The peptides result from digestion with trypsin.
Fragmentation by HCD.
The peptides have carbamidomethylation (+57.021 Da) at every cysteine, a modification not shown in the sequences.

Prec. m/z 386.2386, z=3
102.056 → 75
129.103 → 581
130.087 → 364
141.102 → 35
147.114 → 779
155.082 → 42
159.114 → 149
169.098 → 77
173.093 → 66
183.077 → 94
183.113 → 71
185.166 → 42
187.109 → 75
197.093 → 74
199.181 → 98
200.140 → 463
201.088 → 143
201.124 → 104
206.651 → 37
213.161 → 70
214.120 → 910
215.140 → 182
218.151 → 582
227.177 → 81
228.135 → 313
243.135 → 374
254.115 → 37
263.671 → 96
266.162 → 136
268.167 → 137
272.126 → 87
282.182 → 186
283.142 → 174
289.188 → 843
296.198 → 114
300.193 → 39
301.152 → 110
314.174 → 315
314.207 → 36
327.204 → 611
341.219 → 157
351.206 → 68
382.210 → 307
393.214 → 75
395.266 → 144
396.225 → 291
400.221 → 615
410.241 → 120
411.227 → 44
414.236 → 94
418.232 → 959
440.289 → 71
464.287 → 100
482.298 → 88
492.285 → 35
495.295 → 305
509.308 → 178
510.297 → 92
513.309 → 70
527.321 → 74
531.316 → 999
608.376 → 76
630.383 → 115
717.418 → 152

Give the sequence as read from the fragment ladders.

Neutral precursor mass: 1155.694 Da, from m/z 386.2386 at charge 3+.

The y-ion series, read from the C-terminus, with a start of 19.018 (water plus a proton):
y1 147.114: +128.096 = K
y2 218.151: +71.037 = A
y3 289.188: +71.037 = A
y4 418.232: +129.044 = E
y5 531.316: +113.084 = L/I
y6 630.383: +99.067 = V
y7 717.418: +87.035 = S
Beyond the last y ion, up to the whole peptide (MH+): 439.28 = residues left unassigned

b ladder from the N-terminus, baseline proton = 1.007:
b2 214.120: +213.113 = perhaps G + R, or N + V (order unknown)
b3 327.204: +113.084 = L/I
b4 440.289: +113.085 = L/I
b5 527.321: +87.032 = S

That gives [213.113 Da]LLSVLEAAK; these steps do not settle the rest. Leu and Ile weigh the same, so both are written L.

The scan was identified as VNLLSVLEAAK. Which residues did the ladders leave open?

The gap of 213.113 is VN, calculated 213.111.
Peptide mass: 1155.686 Da (calculated).

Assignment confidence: firm, 99%
Peak annotations:
y5	531.316
y4	418.232
b2	214.120
y3	289.188
y1	147.114
y4-H2O	400.221
b3	327.204
y2	218.151
y1-H2O	129.103
y2-H2O	200.140
int LE	243.135
y1-NH3	130.087
int LEA	314.174
int NL	228.135
int LSV-H2O	282.182
int LE-CO	215.140
b5-H2O	509.308
int NLL	341.219
y7	717.418
int SV-CO	159.114
int EA	201.088
y5++	266.162
y6	630.383
int LLS-H2O	296.198
y2-NH3	201.124
int LL-CO	199.181
int EA-H2O	183.077
b5-NH3	510.297
int EAA	272.126
int LL	227.177
int SV-H2O	169.098
b6-H2O	608.376
immonium E	102.056
int SV	187.109
b2-NH3	197.093
b5	527.321
b4	440.289
int VL	213.161
y5-H2O	513.309
int EA-CO	173.093
int VL-CO	185.166
int LSV	300.193
int EAA-H2O	254.115
int LLS	314.207